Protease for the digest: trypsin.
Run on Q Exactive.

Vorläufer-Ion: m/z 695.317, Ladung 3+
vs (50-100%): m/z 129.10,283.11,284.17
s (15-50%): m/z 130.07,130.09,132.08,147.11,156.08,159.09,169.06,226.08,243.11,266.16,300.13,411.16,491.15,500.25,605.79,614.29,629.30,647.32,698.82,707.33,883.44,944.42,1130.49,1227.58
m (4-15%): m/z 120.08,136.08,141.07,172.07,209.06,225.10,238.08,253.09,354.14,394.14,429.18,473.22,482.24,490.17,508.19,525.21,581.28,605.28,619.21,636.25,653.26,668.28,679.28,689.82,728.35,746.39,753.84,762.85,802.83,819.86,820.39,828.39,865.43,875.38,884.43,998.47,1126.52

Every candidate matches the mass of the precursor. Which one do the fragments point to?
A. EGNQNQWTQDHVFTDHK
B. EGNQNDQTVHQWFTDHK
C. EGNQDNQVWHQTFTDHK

A, sequence EGNQNQWTQDHVFTDHK. The b and y ion matches total 13 for A, 6 for B and 6 for C.

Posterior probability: 0.99
Labelled peaks: 120.08 [F immonium], 129.10 [y1-H2O], 130.09 [y1-NH3], 147.11 [y1], 159.09 [W immonium], 169.06 [b2-H2O], 172.07 [int(GN)], 225.10 [int(DH-CO)], 243.11 [int(NQ)], 253.09 [int(DH)], 266.16 [y2-H2O], 283.11 [b3-H2O], 284.17 [y2], 300.13 [int(GNQ)], 354.14 [int(TDH)], 411.16 [b4-H2O], 429.18 [b4], 482.24 [y4-H2O], 500.25 [y4], 525.21 [b5-H2O], 605.28 [y10-H2O 2+], 614.29 [y10 2+], 629.30 [y5-H2O], 647.32 [y5], 653.26 [b6-H2O], 698.82 [y11-NH3 2+], 707.33 [y11 2+], 746.39 [y6], 762.85 [y12-NH3 2+], 819.86 [y13-NH3 2+], 828.39 [y13 2+], 865.43 [y7-H2O], 883.44 [y7], 998.47 [y8], 1126.52 [y9], 1227.58 [y10]